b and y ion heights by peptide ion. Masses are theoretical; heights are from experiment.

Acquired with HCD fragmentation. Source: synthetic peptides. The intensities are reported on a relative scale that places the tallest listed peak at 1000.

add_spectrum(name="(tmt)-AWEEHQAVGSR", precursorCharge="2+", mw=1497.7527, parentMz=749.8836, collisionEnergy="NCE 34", mass=[175.1190, 301.2073, 319.1725, 418.2408, 487.2866, 489.2780, 505.7483, 541.2668, 590.8011, 616.3292, 617.3365, 619.3118, 745.3718, 754.3954, 882.4307, 883.4380, 1010.4893, 1012.4807, 1081.5264, 1198.5599], height=[340, 860, 350, 180, 290, 210, 820, 1000, 310, 510, 270, 300, 550, 550, 250, 540, 210, 530, 240, 640], annotation=["y1+", "b1+", "y3+", "y4+", "b2+", "y5+", "b6++", "b7++", "b8++", "b3+", "y6+", "b9++", "b4+", "y7+", "b5+", "y8+", "b6+", "y9+", "b7+", "y10+"])

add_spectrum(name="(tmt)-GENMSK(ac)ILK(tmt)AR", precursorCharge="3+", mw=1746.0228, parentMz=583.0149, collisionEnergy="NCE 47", mass=[175.1190, 246.1561, 287.1917, 302.2106, 358.7527, 415.2947, 416.2343, 500.3474, 530.2772, 543.8635, 603.4139, 609.3837, 661.3177, 666.4052, 716.4980, 730.9265, 748.3497, 751.4443, 786.9628, 829.5821, 918.4553, 999.6876, 1031.5393, 1086.7196, 1144.6234, 1217.7601], height=[770, 210, 200, 30, 60, 50, 530, 110, 1000, 50, 130, 30, 430, 70, 200, 30, 420, 30, 90, 180, 370, 70, 150, 200, 50, 60], annotation=["y1+", "y2+", "b1+", "y3++", "y4++", "y5++", "b2+", "y6++", "b3+", "y7++", "y3+", "y8++", "b4+", "y9++", "y4+", "y10++", "b5+", "b9++", "b10++", "y5+", "b6+", "y6+", "b7+", "y7+", "b8+", "y8+"])

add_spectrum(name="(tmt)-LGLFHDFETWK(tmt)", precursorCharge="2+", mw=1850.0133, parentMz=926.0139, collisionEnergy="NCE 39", mass=[343.2543, 376.2757, 400.2757, 456.7607, 513.3598, 562.3550, 596.3034, 660.4282, 663.4027, 792.4453, 797.4871, 912.5141, 939.5137, 1054.5406, 1059.5825, 1188.6251, 1191.5996, 1338.6680], height=[530, 1000, 850, 170, 900, 500, 80, 550, 610, 180, 260, 720, 570, 370, 180, 150, 270, 100], annotation=["b1+", "y1+", "b2+", "b6++", "b3+", "y2+", "y7++", "b4+", "y3+", "y4+", "b5+", "b6+", "y5+", "y6+", "b7+", "b8+", "y7+", "y8+"])

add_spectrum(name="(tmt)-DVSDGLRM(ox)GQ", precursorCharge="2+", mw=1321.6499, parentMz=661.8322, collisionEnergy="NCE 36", mass=[147.0764, 204.0979, 345.1971, 351.1333, 444.2656, 486.7692, 531.2976, 560.2869, 588.7977, 646.3245, 677.3399, 703.3460, 816.4301, 879.3989, 978.4673], height=[160, 160, 550, 50, 180, 360, 110, 20, 50, 1000, 190, 260, 240, 30, 40], annotation=["y1+", "y2+", "b1+", "y3+", "b2+", "b7++", "b3+", "b8++", "b9++", "b4+", "y6+", "b5+", "b6+", "y8+", "y9+"])

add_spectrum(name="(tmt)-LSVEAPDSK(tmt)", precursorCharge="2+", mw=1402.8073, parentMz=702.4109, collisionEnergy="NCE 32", mass=[338.1974, 343.2543, 376.2757, 430.2863, 463.3078, 529.3547, 578.3347, 658.3973, 675.3875, 729.4344, 746.4246, 826.4872, 875.4672, 941.5141, 974.5356, 1028.5461, 1061.5676], height=[10, 480, 110, 350, 1000, 240, 40, 620, 700, 470, 370, 10, 200, 320, 90, 20, 270], annotation=["y4++", "b1+", "y1+", "b2+", "y2+", "b3+", "y3+", "b4+", "y4+", "b5+", "y5+", "b6+", "y6+", "b7+", "y7+", "b8+", "y8+"])

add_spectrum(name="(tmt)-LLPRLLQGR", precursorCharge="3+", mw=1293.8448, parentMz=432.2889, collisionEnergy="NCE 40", mass=[175.1190, 232.1404, 343.2543, 355.2498, 360.1990, 411.7918, 420.2641, 456.3383, 473.2831, 476.8062, 532.3631, 560.8738, 586.3671, 839.5210], height=[310, 190, 770, 420, 440, 80, 270, 1000, 530, 200, 140, 200, 460, 20], annotation=["y1+", "y2+", "b1+", "b4++", "y3+", "b5++", "y7++", "b2+", "y4+", "y8++", "b7++", "b8++", "y5+", "y7+"])

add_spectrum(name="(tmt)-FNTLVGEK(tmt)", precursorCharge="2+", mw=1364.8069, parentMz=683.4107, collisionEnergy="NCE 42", mass=[376.2757, 377.2386, 491.2816, 505.3183, 562.3398, 592.3292, 661.4082, 705.4133, 774.4922, 804.4817, 861.5032, 875.5400, 989.5829, 990.5458], height=[930, 740, 660, 200, 1000, 880, 590, 660, 180, 270, 100, 110, 100, 100], annotation=["y1+", "b1+", "b2+", "y2+", "y3+", "b3+", "y4+", "b4+", "y5+", "b5+", "b6+", "y6+", "y7+", "b7+"])

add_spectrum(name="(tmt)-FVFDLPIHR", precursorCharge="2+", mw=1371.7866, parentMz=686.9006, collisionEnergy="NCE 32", mass=[175.1190, 312.1779, 377.2386, 476.3070, 522.3147, 599.8447, 623.3754, 635.3987, 738.4024, 750.4257, 851.4865, 897.4941, 948.5392, 996.5625, 1061.6233, 1198.6823], height=[290, 30, 200, 130, 100, 40, 60, 970, 1000, 60, 220, 160, 60, 210, 200, 110], annotation=["y1+", "y2+", "b1+", "b2+", "y4+", "b8++", "b3+", "y5+", "b4+", "y6+", "b5+", "y7+", "b6+", "y8+", "b7+", "b8+"])

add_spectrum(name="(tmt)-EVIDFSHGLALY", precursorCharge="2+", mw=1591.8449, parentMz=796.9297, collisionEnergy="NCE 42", mass=[182.0812, 295.1652, 359.2128, 458.2812, 529.2794, 557.7902, 571.3653, 614.3322, 649.8508, 673.3668, 686.3922, 833.4606, 920.4927, 1057.5516], height=[20, 10, 170, 220, 210, 520, 180, 30, 10, 10, 990, 500, 1000, 10], annotation=["y1+", "y2+", "b1+", "b2+", "b7++", "b8++", "b3+", "b9++", "b10++", "y6+", "b4+", "b5+", "b6+", "b7+"])

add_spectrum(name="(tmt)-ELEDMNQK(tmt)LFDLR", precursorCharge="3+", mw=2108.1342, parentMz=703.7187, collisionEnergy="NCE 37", mass=[175.1190, 288.2030, 359.2128, 403.2299, 472.2969, 510.8238, 550.2984, 601.3395, 631.8746, 663.3824, 697.3948, 716.3664, 723.8868, 754.9083, 780.4288, 819.4296, 847.4069, 853.9630, 875.9716, 911.4765, 961.4498, 968.0185, 1089.5084], height=[190, 1000, 110, 20, 50, 10, 10, 60, 10, 20, 140, 220, 120, 20, 70, 30, 40, 40, 60, 640, 30, 60, 20], annotation=["y1+", "y2+", "b1+", "y3+", "b2+", "y6++", "y4+", "b3+", "y8++", "y5+", "y9++", "b4+", "b8++", "y10++", "b9++", "y11++", "b5+", "b10++", "y12++", "b11++", "b6+", "b12++", "b7+"])